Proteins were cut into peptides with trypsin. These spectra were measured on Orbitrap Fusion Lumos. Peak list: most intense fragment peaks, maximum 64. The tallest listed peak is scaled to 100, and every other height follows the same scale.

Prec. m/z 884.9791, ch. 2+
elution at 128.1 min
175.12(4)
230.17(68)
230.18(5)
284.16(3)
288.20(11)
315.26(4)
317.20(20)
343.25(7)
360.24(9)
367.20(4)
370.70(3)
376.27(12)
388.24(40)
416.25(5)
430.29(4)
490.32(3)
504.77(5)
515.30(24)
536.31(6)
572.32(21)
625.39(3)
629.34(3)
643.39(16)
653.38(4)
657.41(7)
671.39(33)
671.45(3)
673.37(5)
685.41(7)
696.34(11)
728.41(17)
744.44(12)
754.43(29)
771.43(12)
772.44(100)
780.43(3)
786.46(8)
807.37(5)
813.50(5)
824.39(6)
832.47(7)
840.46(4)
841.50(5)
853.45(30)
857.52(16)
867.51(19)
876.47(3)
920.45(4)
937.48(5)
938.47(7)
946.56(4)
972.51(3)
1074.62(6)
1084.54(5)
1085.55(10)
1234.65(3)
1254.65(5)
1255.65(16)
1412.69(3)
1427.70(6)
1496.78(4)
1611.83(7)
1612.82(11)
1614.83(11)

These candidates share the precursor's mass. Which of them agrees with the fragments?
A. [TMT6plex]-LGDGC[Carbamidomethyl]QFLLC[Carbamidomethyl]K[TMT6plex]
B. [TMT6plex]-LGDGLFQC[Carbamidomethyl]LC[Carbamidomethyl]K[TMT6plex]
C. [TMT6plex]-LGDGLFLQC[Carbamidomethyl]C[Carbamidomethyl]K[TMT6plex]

Chosen: C ([TMT6plex]-LGDGLFLQC[Carbamidomethyl]C[Carbamidomethyl]K[TMT6plex]).

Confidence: 99%
Ion assignments: y1 +K[TMT6plex] = 376.27; y2 +C[Carbamidomethyl] = 536.31; y3 +C[Carbamidomethyl] = 696.34; y4 +Q = 824.39; y5 +L = 937.48; y6 +F = 1084.54; y8 +GL = 1254.65; b1 +[TMT6plex]-L = 343.25; b3 +GD = 515.30; b4 +G = 572.32; b5 +L = 685.41; b6 +F = 832.47; y4-NH3 = 807.37; y5-NH3 = 920.45; a1 = 315.26; a5 = 657.41; parent-NH3 2+ = 876.47; cleaved tag = 230.17